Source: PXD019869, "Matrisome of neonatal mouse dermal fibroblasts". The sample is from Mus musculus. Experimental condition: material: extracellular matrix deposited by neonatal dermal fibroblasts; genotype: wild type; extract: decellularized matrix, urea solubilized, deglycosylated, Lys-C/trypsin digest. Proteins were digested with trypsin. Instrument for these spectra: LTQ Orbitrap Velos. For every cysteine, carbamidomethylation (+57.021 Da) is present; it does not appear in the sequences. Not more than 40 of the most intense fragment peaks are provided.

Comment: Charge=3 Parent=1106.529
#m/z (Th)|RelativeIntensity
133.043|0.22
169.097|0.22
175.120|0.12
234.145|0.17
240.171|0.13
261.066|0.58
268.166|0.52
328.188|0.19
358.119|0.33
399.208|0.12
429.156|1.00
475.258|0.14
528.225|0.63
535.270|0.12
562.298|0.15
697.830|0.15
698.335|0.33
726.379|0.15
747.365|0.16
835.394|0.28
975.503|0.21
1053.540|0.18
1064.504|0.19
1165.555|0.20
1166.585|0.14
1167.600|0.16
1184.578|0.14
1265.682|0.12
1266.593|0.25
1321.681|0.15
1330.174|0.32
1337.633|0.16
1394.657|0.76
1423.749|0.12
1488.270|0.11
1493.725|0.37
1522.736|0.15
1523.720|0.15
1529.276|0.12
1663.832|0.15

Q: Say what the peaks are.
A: 133.043: immonium C(cam); 169.097: PA internal; 234.145: y2; 261.066: b2; 268.166: PAV internal; 358.119: b3; 399.208: PAVM internal; 429.156: b4; 528.225: b5; 535.270: y5; 562.298: PIDHV internal; 697.830: y13^2; 698.335: y6; 747.365: y14^2; 835.394: y7; 1064.504: y9; 1165.555: y10; 1167.600: y22^2; 1266.593: y11; 1330.174: y25^2; 1337.633: y12; 1394.657: y13; 1493.725: y14; 1529.276: y29^2; 1663.832: y16

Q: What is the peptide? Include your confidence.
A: [Carbamyl]-GCPAVMPIDHVYGTLGIVGATTTQHYSDVSK
Confidence: 0.90
Alternative assignments: nothing close

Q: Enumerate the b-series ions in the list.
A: b2, b3, b4 and b5.